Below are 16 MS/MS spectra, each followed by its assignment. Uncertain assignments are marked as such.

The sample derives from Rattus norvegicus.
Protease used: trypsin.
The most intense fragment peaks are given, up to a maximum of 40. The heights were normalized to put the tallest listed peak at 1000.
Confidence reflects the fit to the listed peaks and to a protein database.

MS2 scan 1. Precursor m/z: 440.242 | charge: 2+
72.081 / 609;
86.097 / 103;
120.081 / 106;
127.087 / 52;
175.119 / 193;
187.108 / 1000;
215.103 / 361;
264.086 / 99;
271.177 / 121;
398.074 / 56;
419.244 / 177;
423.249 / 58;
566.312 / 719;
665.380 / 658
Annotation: 72.081 imm. V | 86.097 imm. L/I | 120.081 imm. F | 175.119 y1 | 187.108 a2 | 215.103 b2 | 271.177 y2-NH3 | 419.244 y3 | 566.312 y4 | 665.380 y5
Plausible peptides:
1. DVVFMLR (confidence 0.98)
PTMs: none; Bonds covered: 4 of 6; From protein: Alpha-1-B glycoprotein like 1 (A1bgl1, F1LYQ4)

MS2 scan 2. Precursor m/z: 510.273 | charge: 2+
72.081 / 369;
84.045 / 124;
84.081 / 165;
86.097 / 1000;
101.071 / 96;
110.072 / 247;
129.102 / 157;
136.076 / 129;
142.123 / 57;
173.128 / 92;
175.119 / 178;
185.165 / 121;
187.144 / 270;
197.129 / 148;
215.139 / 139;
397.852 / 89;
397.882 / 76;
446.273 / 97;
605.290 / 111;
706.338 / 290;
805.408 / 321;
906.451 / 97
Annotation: 72.081 imm. V | 86.097 imm. L/I | 175.119 y1 | 187.144 a2 | 197.129 b2-H2O | 215.139 b2 | 605.290 y5 | 706.338 y6 | 805.408 y7 | 906.451 y8
Plausible peptides:
1. ITVTTDVDR (confidence 0.99)
PTMs: none; Bonds covered: 5 of 8; From protein: Beta-glucuronidase (Gusb, P06760)

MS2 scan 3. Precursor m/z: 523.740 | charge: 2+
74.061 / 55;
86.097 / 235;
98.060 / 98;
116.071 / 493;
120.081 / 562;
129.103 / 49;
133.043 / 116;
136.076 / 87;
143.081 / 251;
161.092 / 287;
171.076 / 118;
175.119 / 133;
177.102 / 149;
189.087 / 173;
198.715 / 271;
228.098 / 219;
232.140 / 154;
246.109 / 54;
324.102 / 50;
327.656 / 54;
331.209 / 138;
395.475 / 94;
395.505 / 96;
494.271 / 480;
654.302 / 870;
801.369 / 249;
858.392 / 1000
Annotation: 74.061 imm. T | 120.081 imm. F | 133.043 imm. C(cam) | 136.076 imm. Y | 161.092 a2 | 171.076 b2-H2O | 175.119 y1 | 189.087 b2 | 228.098 b3-H2O | 232.140 y2 | 246.109 b3 | 324.102 int(C(cam)Y) | 327.656 y5^2 | 331.209 y3 | 494.271 y4 | 654.302 y5 | 801.369 y6 | 858.392 y7
Plausible peptides:
1. STGFC(cam)YVGR (confidence 0.99)
PTMs: carbamidomethylation on C5; Bonds covered: 7 of 8; From protein: Urinary protein 3 (P83121)

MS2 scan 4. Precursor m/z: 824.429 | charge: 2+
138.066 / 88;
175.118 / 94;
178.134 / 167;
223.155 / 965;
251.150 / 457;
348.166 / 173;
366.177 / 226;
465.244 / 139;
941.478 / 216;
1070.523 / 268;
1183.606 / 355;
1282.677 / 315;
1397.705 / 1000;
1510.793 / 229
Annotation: 175.118 y1 | 223.155 a2 | 251.150 b2 | 348.166 b3-H2O | 366.177 b3 | 465.244 b4 | 941.478 y8 | 1070.523 y9 | 1183.606 y10 | 1282.677 y11 | 1397.705 y12 | 1510.793 y13
Plausible peptides:
1. HIDVLENSLGFTFR (confidence 0.99)
PTMs: none; Bonds covered: 7 of 13; From protein: Alpha-2u globulin (Obp3, Q63213)

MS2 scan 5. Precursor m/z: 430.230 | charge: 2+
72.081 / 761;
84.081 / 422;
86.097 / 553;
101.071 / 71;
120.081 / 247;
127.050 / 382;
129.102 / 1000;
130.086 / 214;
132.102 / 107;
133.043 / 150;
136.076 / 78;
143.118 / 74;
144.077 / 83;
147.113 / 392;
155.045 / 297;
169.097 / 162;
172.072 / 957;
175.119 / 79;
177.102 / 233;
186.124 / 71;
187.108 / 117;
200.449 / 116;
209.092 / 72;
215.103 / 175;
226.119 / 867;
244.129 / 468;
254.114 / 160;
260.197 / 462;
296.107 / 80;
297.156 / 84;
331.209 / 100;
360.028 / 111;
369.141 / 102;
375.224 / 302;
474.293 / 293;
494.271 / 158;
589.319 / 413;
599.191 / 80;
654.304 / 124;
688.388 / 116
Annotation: 72.081 imm. V | 84.081 imm. K-NH3 | 86.097 imm. L/I | 132.102 y1 | 144.077 a2 | 155.045 b2-NH3 | 172.072 b2 | 187.108 int(VD-CO) | 215.103 int(VD) | 244.129 int(DK) | 254.114 b3-NH3 | 260.197 y2 | 369.141 b4-NH3 | 375.224 y3 | 474.293 y4 | 589.319 y5 | 688.388 y6
Plausible peptides:
1. GNVDVDKL (confidence 0.99)
PTMs: none; Bonds covered: 6 of 7; From protein: Alpha-2u globulin (Mup5, Q9JJI2)

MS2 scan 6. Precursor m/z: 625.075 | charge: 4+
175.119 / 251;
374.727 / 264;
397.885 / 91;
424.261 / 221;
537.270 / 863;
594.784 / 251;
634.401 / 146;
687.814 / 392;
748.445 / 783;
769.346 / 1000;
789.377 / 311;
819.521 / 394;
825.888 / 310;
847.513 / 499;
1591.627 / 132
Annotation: 175.119 y1 | 374.727 b7^2 | 537.270 y9^2 | 594.784 y10^2 | 634.401 b6 | 687.814 y12^2 | 748.445 b7 | 769.346 y13^2 | 789.377 y7 | 819.521 a8 | 825.888 y14^2 | 847.513 b8
Plausible peptides:
1. LGRPPINVIYADDQRPSEVSDR (confidence 0.90)
PTMs: none; Bonds covered: 9 of 21; From protein: Ig-like domain-containing protein (ENSRNOG00000065670, A0A8I6A668)

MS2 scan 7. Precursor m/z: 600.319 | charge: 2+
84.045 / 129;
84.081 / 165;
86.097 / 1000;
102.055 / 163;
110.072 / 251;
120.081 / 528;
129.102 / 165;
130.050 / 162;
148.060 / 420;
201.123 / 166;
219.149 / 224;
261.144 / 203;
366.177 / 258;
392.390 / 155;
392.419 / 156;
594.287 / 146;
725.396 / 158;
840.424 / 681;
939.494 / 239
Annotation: 84.045 imm. E-H2O | 86.097 imm. L/I | 102.055 imm. E | 110.072 imm. H | 120.081 imm. F | 130.050 y1-H2O | 148.060 y1 | 219.149 a2 | 261.144 y2 | 366.177 int(VEH) | 725.396 b6 | 840.424 b7 | 939.494 b8
Plausible peptides:
1. VFVEHIDVLE (confidence 0.80)

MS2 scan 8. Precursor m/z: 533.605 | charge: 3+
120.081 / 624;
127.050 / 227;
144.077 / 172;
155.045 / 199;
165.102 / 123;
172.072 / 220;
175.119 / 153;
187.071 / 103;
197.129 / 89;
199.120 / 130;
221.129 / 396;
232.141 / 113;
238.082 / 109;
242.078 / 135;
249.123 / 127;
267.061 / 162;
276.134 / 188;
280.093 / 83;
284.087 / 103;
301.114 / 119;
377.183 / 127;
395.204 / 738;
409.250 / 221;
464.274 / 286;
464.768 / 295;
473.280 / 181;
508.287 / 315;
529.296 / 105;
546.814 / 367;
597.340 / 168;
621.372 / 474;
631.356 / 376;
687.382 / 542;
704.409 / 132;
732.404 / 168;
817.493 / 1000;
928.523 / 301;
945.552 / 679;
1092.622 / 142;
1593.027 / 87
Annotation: none made
Plausible peptides: unknown

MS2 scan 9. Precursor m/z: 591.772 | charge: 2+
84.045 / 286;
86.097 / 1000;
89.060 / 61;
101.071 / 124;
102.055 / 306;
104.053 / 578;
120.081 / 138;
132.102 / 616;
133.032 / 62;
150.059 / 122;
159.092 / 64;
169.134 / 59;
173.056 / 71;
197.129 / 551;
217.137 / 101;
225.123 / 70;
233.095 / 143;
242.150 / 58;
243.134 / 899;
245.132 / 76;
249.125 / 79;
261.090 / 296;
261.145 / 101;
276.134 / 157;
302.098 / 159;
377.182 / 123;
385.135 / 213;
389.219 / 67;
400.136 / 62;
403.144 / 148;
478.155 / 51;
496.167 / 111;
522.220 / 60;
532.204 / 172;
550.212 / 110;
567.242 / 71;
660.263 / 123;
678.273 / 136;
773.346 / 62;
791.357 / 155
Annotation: 84.045 imm. E-H2O | 86.097 imm. L/I | 101.071 imm. Q | 102.055 imm. E | 104.053 imm. M | 120.081 imm. F | 132.102 y1 | 173.056 b2 | 217.137 int(LM-CO) | 233.095 int(ME-CO) | 242.150 int(QL) | 243.134 y2-H2O | 245.132 int(LM) | 249.125 int(TF) | 261.090 int(ME) | 261.145 y2 | 276.134 int(FQ) | 302.098 b3 | 377.182 int(TFQ) | 385.135 b4-H2O | 389.219 int(FQL) | 403.144 b4 | 522.220 a5 | 532.204 b5-H2O | 550.212 b5 | 660.263 b6-H2O | 678.273 b6 | 773.346 b7-H2O | 791.357 b7
Plausible peptides:
1. DGETFQLMEL (confidence 0.99)
PTMs: none; Bonds covered: 8 of 9

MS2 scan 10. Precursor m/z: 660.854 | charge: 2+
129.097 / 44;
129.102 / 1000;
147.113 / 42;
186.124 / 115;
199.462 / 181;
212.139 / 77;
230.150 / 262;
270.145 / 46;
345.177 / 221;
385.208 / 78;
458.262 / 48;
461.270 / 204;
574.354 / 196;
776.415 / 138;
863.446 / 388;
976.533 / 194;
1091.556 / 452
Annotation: 129.102 y1-H2O | 147.113 y1 | 212.139 b2-H2O | 230.150 b2 | 345.177 b3 | 458.262 b4 | 461.270 y3 | 574.354 y4 | 776.415 y6 | 863.446 y7 | 976.533 y8 | 1091.556 y9
Plausible peptides:
1. TKDLSSDIK(cam)EK (confidence 0.40)
2. TKDLSSDIKE(cam)K (confidence 0.30)

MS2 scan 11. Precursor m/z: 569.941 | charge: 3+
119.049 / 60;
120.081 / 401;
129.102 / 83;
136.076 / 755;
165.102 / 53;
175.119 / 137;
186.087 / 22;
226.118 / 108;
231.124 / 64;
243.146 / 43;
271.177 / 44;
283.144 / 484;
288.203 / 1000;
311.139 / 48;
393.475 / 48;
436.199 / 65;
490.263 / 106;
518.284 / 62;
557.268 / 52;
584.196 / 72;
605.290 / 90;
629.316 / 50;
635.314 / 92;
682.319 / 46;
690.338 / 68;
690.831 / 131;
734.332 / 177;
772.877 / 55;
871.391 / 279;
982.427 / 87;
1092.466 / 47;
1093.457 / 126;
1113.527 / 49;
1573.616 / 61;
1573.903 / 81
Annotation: 120.081 imm. F | 136.076 imm. Y | 175.119 y1 | 186.087 int(QG) | 243.146 int(NK) | 271.177 y2-NH3 | 283.144 a2 | 288.203 y2 | 311.139 b2 | 436.199 y7^2 | 490.263 y4 | 557.268 y9^2 | 605.290 y5 | 635.314 y11^2 | 690.338 y12-H2O^2 | 690.831 y12-NH3^2 | 734.332 y6 | 772.877 y13^2 | 871.391 y7 | 1113.527 y9
Plausible peptides:
1. YFQGVNKHEDSDIR (confidence 0.99)
PTMs: none; Bonds covered: 10 of 13; From protein: Beta-glucuronidase (Gusb, P06760)

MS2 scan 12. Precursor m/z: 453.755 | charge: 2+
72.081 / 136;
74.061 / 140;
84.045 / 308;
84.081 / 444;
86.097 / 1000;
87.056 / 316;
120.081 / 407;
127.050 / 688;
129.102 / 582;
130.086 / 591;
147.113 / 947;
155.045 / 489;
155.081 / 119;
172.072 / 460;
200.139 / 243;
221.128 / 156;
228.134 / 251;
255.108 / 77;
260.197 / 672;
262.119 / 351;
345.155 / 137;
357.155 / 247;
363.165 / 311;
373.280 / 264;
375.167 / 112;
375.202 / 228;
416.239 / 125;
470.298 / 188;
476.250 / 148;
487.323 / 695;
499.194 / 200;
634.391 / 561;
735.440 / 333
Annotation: 74.061 imm. T | 84.081 imm. K-NH3 | 86.097 imm. L/I | 87.056 imm. N | 120.081 imm. F | 129.102 y1-H2O | 130.086 y1-NH3 | 147.113 y1 | 155.045 b2-NH3 | 172.072 b2 | 200.139 int(NI-CO) | 228.134 int(NI) | 255.108 b3-H2O | 260.197 y2 | 262.119 int(FN) | 345.155 int(NTF-H2O) | 363.165 int(NTF) | 373.280 y3 | 375.202 int(FNI) | 416.239 y7-H2O^2 | 470.298 y4-NH3 | 476.250 int(TFNI) | 487.323 y4 | 634.391 y5 | 735.440 y6
Plausible peptides:
1. GNTFNILK (confidence 0.99)
PTMs: none; Bonds covered: 6 of 7

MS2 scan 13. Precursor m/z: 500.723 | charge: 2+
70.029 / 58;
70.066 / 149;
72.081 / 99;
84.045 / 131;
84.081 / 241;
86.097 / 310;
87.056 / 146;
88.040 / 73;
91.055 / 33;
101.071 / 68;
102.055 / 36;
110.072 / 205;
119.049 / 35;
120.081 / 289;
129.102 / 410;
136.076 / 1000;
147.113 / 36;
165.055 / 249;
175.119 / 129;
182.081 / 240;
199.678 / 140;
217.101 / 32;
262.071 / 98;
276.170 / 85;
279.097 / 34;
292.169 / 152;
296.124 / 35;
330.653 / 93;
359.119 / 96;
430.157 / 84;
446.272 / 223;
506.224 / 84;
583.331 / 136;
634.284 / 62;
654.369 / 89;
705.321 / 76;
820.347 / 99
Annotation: 84.045 imm. Q-NH3 | 84.081 imm. K-NH3 | 87.056 imm. N | 88.040 imm. D | 101.071 imm. Q | 120.081 imm. F | 136.076 imm. Y | 182.081 y1 | 276.170 b2 | 279.097 y2-NH3 | 296.124 y2 | 359.119 int(DDQ) | 430.157 int(DDQA) | 506.224 b4 | 634.284 b5 | 705.321 b6
Plausible peptides:
1. FKDDQANY (confidence 0.85)
PTMs: none; Bonds covered: 5 of 7; From protein: Adenosine deaminase (Ada, Q920P6)

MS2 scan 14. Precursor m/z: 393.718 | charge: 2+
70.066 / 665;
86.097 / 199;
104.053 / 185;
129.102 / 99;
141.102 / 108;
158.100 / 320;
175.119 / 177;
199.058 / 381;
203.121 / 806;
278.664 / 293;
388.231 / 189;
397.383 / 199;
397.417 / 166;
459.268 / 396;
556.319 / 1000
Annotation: 70.066 imm. P | 104.053 imm. M | 175.119 y1 | 203.121 a2 | 278.664 y5^2 | 388.231 y3 | 459.268 y4 | 556.319 y5
Plausible peptides:
1. MVPANVR (confidence 0.98)
PTMs: none; Bonds covered: 4 of 6; From protein: Trefoil factor 3 (Tff3, Q03191)

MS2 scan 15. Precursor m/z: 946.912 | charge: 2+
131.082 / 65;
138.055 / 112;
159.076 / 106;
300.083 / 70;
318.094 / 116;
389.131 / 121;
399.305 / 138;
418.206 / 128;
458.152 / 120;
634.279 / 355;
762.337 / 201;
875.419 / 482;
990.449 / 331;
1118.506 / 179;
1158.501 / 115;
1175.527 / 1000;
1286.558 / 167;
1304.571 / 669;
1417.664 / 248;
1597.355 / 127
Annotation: 131.082 a2 | 159.076 b2 | 300.083 int(DDS-H2O) | 318.094 int(DDS) | 389.131 b4 | 418.206 y3 | 458.152 b5-H2O | 634.279 y5 | 762.337 y6 | 875.419 y7 | 990.449 y8 | 1118.506 y9 | 1158.501 y10-NH3 | 1175.527 y10 | 1286.558 y11-H2O | 1304.571 y11 | 1417.664 y12
Plausible peptides:
1. SADDSLEGQDLQSENQ(deam)R (confidence 0.65)
2. SADDSLEGQDLQSEN(deam)QR (confidence 0.30)
From protein: Lipoprotein(a) like 2, pseudogene (Lpal2, D3ZVB6)

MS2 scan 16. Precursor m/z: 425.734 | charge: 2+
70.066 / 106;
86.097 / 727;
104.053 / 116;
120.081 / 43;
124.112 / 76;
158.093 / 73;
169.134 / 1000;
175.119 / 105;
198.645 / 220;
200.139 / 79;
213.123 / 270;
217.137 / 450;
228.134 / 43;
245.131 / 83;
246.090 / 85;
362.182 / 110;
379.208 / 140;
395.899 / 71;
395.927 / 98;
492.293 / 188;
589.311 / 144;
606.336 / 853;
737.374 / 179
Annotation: 86.097 imm. L/I | 104.053 imm. M | 120.081 imm. F | 158.093 y1-NH3 | 175.119 y1 | 200.139 int(NL-CO) | 217.137 a2 | 228.134 int(NL) | 245.131 b2 | 246.090 int(MN) | 362.182 y3-NH3 | 379.208 y3 | 492.293 y4 | 589.311 y5-NH3 | 606.336 y5 | 737.374 y6
Plausible peptides:
1. LMNLFGR (confidence 0.99)
PTMs: none; Bonds covered: 5 of 6; From protein: Alpha-2u globulin (Mup5, Q9JJI2)